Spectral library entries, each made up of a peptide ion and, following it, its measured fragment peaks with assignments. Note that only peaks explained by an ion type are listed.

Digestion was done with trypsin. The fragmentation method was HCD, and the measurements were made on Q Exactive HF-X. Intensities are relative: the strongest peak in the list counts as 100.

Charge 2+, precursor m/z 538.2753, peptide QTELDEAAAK
m/z 101.0726, int 30, assignment a1
m/z 102.0568, int 31, assignment imm E
m/z 129.1042, int 69, assignment y1-H2O
m/z 130.0881, int 38, assignment y1-NH3
m/z 147.1149, int 70, assignment y1
m/z 201.1263, int 7, assignment y2-NH3
m/z 212.1049, int 15, assignment b2-H2O
m/z 213.0901, int 16, assignment b2-NH3
m/z 218.1529, int 25, assignment y2
m/z 230.1170, int 9, assignment b2
m/z 289.1916, int 14, assignment y3
m/z 316.1173, int 7, assignment DEA internal
m/z 342.1323, int 14, assignment b3-NH3
m/z 360.2292, int 19, assignment y4
m/z 489.2758, int 24, assignment y5
m/z 529.2682, int 100, assignment precursor-H2O(2+)
m/z 569.2670, int 8, assignment b5-H2O
m/z 604.3010, int 56, assignment y6
m/z 717.3877, int 29, assignment y7
m/z 769.3539, int 10, assignment b7-H2O
m/z 828.4179, int 7, assignment y8-H2O
m/z 840.3803, int 11, assignment b8-H2O
m/z 846.4285, int 24, assignment y8
m/z 911.4225, int 7, assignment b9-H2O
m/z 947.4817, int 8, assignment y9
Certainty: 99%

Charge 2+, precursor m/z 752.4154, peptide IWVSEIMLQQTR
m/z 159.0937, int 13, assignment imm W
m/z 175.1214, int 14, assignment y1
m/z 187.1094, int 4, assignment VS internal
m/z 242.1535, int 16, assignment LQ internal
m/z 258.1649, int 11, assignment WV-CO internal
m/z 272.1800, int 45, assignment a2
m/z 276.1708, int 6, assignment y2
m/z 286.1593, int 5, assignment WV internal
m/z 298.1433, int 5, assignment VSE-H2O internal
m/z 300.1748, int 100, assignment b2
m/z 312.1588, int 3, assignment SEI-H2O internal
m/z 316.1541, int 3, assignment VSE internal
m/z 330.1703, int 7, assignment SEI internal
m/z 373.1909, int 3, assignment WVS internal
m/z 399.2445, int 11, assignment b3
m/z 404.2304, int 10, assignment y3
m/z 429.2370, int 3, assignment VSEI internal
m/z 515.2634, int 3, assignment y4-NH3
m/z 532.2908, int 21, assignment y4
m/z 597.3086, int 4, assignment b5-H2O
m/z 615.3245, int 5, assignment b5
m/z 645.3760, int 23, assignment y5
m/z 759.3923, int 2, assignment y6-NH3
m/z 776.4181, int 35, assignment y6
m/z 889.5031, int 28, assignment y7
m/z 1018.5492, int 14, assignment y8
m/z 1088.5518, int 3, assignment y9-NH3
m/z 1105.5814, int 69, assignment y9
m/z 1204.6514, int 60, assignment y10
Certainty: 99%

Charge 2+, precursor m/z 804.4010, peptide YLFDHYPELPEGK
m/z 102.0567, int 4, assignment imm E
m/z 110.0732, int 10, assignment imm H
m/z 120.0826, int 35, assignment imm F
m/z 129.1041, int 26, assignment y1-H2O
m/z 130.0884, int 10, assignment y1-NH3
m/z 136.0776, int 35, assignment imm Y
m/z 147.1148, int 18, assignment y1
m/z 186.1265, int 12, assignment y2-H2O
m/z 187.1103, int 12, assignment y2-NH3
m/z 199.1103, int 4, assignment PE-CO internal
m/z 204.1372, int 64, assignment y2
m/z 215.1419, int 8, assignment EL-CO internal
m/z 227.1058, int 14, assignment PE internal
m/z 243.1363, int 4, assignment EL internal
m/z 249.1632, int 46, assignment a2
m/z 253.0968, int 7, assignment DH internal
m/z 277.1585, int 32, assignment b2
m/z 284.1270, int 8, assignment PEG internal
m/z 315.1725, int 10, assignment y3-H2O
m/z 333.1812, int 8, assignment y3
m/z 340.1908, int 4, assignment PEL internal
m/z 400.1676, int 9, assignment FDH internal
m/z 412.2255, int 11, assignment y4-H2O
m/z 430.2380, int 100, assignment y4
m/z 535.2821, int 9, assignment y9(2+)
m/z 539.2584, int 5, assignment b4
m/z 543.3219, int 19, assignment y5
m/z 563.2313, int 8, assignment FDHY internal
m/z 566.2917, int 4, assignment PELPE internal
m/z 592.7877, int 4, assignment y10(2+)
m/z 648.3220, int 16, assignment a5
m/z 666.3262, int 19, assignment y11(2+)
m/z 676.3176, int 26, assignment b5
m/z 722.8716, int 9, assignment y12(2+)
m/z 751.3998, int 4, assignment y7-H2O
m/z 769.4201, int 60, assignment y7
m/z 795.3979, int 8, assignment precursor-H2O(2+)
m/z 795.9030, int 11, assignment precursor-H2O(2+) 13C
m/z 811.3882, int 16, assignment a6
m/z 839.3835, int 48, assignment b6
m/z 932.4868, int 23, assignment y8
m/z 1065.4803, int 14, assignment b8
m/z 1069.5381, int 12, assignment y9
m/z 1150.5797, int 8, assignment a9
m/z 1178.5707, int 26, assignment b9
m/z 1184.5668, int 8, assignment y10
m/z 1331.6409, int 9, assignment y11
m/z 1404.6633, int 6, assignment b11
m/z 1405.6764, int 6, assignment b11 13C
Certainty: 99%

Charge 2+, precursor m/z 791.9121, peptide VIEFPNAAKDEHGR
m/z 102.0573, int 1, assignment imm E
m/z 120.0827, int 2, assignment imm F
m/z 175.1211, int 6, assignment y1
m/z 185.1674, int 43, assignment a2
m/z 212.1060, int 4, assignment PN internal
m/z 213.1627, int 51, assignment b2
m/z 217.1365, int 1, assignment FP-CO internal
m/z 232.1440, int 6, assignment y2
m/z 243.1377, int 4, assignment IE internal
m/z 245.1327, int 1, assignment FP internal
m/z 249.1265, int 7, assignment EF-CO internal
m/z 259.1110, int 2, assignment EF-H2O internal
m/z 277.1220, int 3, assignment EF internal
m/z 283.1440, int 4, assignment PNA internal
m/z 314.2123, int 2, assignment a3
m/z 342.2069, int 66, assignment b3
m/z 354.1801, int 2, assignment PNAA internal
m/z 359.1752, int 1, assignment FPN internal
m/z 369.2038, int 13, assignment y3
m/z 390.2076, int 3, assignment IEF internal
m/z 430.2125, int 2, assignment FPNA internal
m/z 461.2832, int 7, assignment a4
m/z 489.2773, int 8, assignment b4
m/z 498.2477, int 18, assignment y4
m/z 538.7756, int 2, assignment y10-H2O(2+)
m/z 539.2663, int 5, assignment y10-NH3(2+)
m/z 547.7778, int 78, assignment y10(2+)
m/z 612.3056, int 3, assignment y11-H2O(2+)
m/z 612.8044, int 5, assignment y11-NH3(2+)
m/z 613.2777, int 11, assignment y5
m/z 621.3134, int 59, assignment y11(2+)
m/z 676.8293, int 13, assignment y12-H2O(2+)
m/z 685.8357, int 29, assignment y12(2+)
m/z 741.3738, int 9, assignment y6
m/z 742.3796, int 15, assignment y13(2+)
m/z 771.4164, int 2, assignment b7
m/z 782.9087, int 6, assignment precursor-H2O(2+)
m/z 783.4017, int 11, assignment precursor-NH3(2+)
m/z 812.4125, int 12, assignment y7
m/z 842.4494, int 1, assignment b8
m/z 883.4512, int 7, assignment y8
m/z 997.4952, int 10, assignment y9
m/z 1076.5477, int 2, assignment y10-H2O
m/z 1077.5211, int 7, assignment y10-NH3
m/z 1085.5792, int 5, assignment b10
m/z 1094.5482, int 100, assignment y10
m/z 1214.6135, int 2, assignment b11
m/z 1241.6171, int 14, assignment y11
m/z 1352.6500, int 2, assignment y12-H2O
m/z 1370.6621, int 16, assignment y12
Certainty: 99%

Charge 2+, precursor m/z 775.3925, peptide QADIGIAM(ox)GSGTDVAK
m/z 101.0727, int 15, assignment a1
m/z 129.1040, int 24, assignment y1-H2O
m/z 130.0886, int 10, assignment y1-NH3
m/z 147.1149, int 24, assignment y1
m/z 172.1103, int 22, assignment a2
m/z 182.0952, int 9, assignment b2-H2O
m/z 183.0795, int 12, assignment b2-NH3
m/z 200.1059, int 38, assignment b2
m/z 201.1266, int 16, assignment y2-NH3
m/z 218.1529, int 25, assignment y2
m/z 242.1536, int 7, assignment GIA internal
m/z 286.1441, int 8, assignment DIG internal
m/z 297.1240, int 23, assignment b3-H2O
m/z 298.1067, int 23, assignment b3-NH3
m/z 315.1339, int 69, assignment b3
m/z 317.2230, int 13, assignment y3
m/z 399.2302, int 7, assignment DIGI internal
m/z 411.1928, int 22, assignment b4-NH3
m/z 432.2545, int 8, assignment y4
m/z 467.2310, int 10, assignment b5-H2O
m/z 468.2153, int 70, assignment b5-NH3
m/z 476.7317, int 10, assignment y10(2+)
m/z 485.2406, int 19, assignment b5
m/z 580.3186, int 11, assignment b6-H2O
m/z 581.3029, int 14, assignment b6-NH3
m/z 652.3359, int 13, assignment b7-NH3
m/z 677.3551, int 12, assignment y7
m/z 734.3803, int 73, assignment y8
m/z 766.3856, int 55, assignment precursor-H2O(2+)
m/z 817.4110, int 14, assignment y9-CH4SO
m/z 881.4144, int 38, assignment y9
m/z 888.4531, int 42, assignment y10-CH4SO
m/z 952.4536, int 100, assignment y10
m/z 1001.5345, int 7, assignment y11-CH4SO
m/z 1058.5630, int 33, assignment y12-CH4SO
m/z 1065.5377, int 17, assignment y11
m/z 1122.5605, int 76, assignment y12
m/z 1171.6481, int 7, assignment y13-CH4SO
m/z 1235.6387, int 12, assignment y13
m/z 1286.6764, int 7, assignment y14-CH4SO
m/z 1350.6821, int 14, assignment y14
Certainty: 99%